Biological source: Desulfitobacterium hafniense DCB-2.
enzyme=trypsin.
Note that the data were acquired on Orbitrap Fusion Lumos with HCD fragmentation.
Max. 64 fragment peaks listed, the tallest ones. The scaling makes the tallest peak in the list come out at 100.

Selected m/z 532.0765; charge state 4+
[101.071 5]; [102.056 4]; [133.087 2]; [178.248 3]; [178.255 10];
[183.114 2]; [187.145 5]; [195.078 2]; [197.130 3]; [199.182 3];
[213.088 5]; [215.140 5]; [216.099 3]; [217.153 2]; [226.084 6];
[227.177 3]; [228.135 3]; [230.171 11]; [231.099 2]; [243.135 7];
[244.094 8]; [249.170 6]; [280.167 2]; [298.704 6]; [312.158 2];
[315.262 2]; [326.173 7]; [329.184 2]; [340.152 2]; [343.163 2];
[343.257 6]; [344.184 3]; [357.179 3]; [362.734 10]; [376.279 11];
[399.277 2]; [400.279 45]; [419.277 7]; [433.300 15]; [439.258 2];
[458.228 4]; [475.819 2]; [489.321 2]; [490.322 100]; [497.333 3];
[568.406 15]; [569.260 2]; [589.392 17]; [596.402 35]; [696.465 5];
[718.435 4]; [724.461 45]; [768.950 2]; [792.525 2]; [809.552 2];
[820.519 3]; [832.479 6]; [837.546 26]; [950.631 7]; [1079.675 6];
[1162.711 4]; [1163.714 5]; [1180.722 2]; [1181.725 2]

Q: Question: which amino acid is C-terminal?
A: Lysine (K)

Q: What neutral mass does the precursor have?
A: First m/z − 1.00728, then × 4: 2124.277 Da.

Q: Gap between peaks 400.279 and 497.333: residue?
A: That is a gap of 97.054, so it matches proline (P) (residue mass 97.053).

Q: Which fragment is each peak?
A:
| m/z | ion |
|---|---|
| 376.28 | y1 |
| 433.30 | y2 |
| 217.15 | y2²⁺ |
| 490.32 | y3 |
| 589.39 | y4 |
| 718.44 | y5 |
| 832.48 | y6 |
| 343.26 | b1 |
| 400.28 | b2 |
| 497.33 | b3 |
| 596.40 | b4 |
| 724.46 | b5 |
| 837.55 | b6 |
| 950.63 | b7 |
| 1079.68 | b8 |
| 1180.72 | b9 |
| 820.52 | b6-NH3 |
| 1162.71 | b9-H2O |
| 315.26 | a1 |
| 568.41 | a4 |
| 696.47 | a5 |
| 809.55 | a6 |
| 187.15 | int(TL-CO) |
| 197.13 | int(PV) |
| 199.18 | int(LL-CO) |
| 213.09 | int(ET-H2O) |
| 215.14 | int(TL) |
| 216.10 | int(NE-CO) |
| 226.08 | int(NE-H2O) |
| 227.18 | int(LL) |
| 228.14 | int(VQ) |
| 231.10 | int(ET) |
| 243.14 | int(LE) |
| 244.09 | int(NE) |
| 326.17 | int(LET-H2O) |
| 329.18 | int(TLN) |
| 343.16 | int(NEV) |
| 344.18 | int(LET) |
| 357.18 | int(LNE) |
| 458.23 | int(ETLN) |
| 101.07 | imm(Q) |
| 102.06 | imm(E) |
| 230.17 | intact tag |
| 1163.71 | b9-H2O iso1 |
| 1181.73 | b9 iso1 |

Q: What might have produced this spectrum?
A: [+229.1629]-LGPVQLLETLNEVGGK[+229.1629] [0.99]